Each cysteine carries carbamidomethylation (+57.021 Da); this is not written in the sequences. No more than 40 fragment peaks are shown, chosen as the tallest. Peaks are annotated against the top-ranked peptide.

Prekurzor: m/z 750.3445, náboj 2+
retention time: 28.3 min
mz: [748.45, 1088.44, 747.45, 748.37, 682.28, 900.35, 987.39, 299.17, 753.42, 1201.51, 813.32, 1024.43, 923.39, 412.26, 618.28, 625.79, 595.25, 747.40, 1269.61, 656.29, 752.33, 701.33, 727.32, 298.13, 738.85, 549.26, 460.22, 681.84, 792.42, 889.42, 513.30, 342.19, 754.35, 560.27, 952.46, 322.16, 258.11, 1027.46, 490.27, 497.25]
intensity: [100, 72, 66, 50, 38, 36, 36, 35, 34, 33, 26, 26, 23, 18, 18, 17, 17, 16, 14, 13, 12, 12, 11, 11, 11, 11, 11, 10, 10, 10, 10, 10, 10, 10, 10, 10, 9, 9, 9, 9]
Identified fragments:
y(2)	322.16
y(5)	595.25
y(6)	682.28
y(7)	813.32
y(8)	900.35
y(9)	987.39
y(10)	1088.44
y(11)	1201.51
b(3)	299.17
b(4)	412.26
b(5)	513.30
y(4)-64	460.22
y(6)-64	618.28
y(9)-64	923.39
y(10)-64	1024.43
y(12)-18^2	656.29
Match: AVQLTSSMSASDM[Oxidation]R
P(correct): 99%
Other candidates: none in contention
Calculated mass: 1498.6756 Da; Precursor mass error: -0.8 ppm; Share of listed intensity explained: 47%; Cleavages seen: 8 of 13; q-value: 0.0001; Measured neutral mass: 1498.674 Da; Residues the ladder does not order: A1-Q3, A10-D12, M13-R14

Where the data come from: Taxonomy: Arabidopsis thaliana. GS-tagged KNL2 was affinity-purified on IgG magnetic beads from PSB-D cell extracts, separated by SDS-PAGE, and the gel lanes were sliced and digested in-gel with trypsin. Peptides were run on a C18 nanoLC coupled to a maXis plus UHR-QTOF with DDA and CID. Sample conditions: extract: IgG bead affinity purification, in-gel tryptic digest. Enzyme used for proteolysis: trypsin. Which instrument? maXis.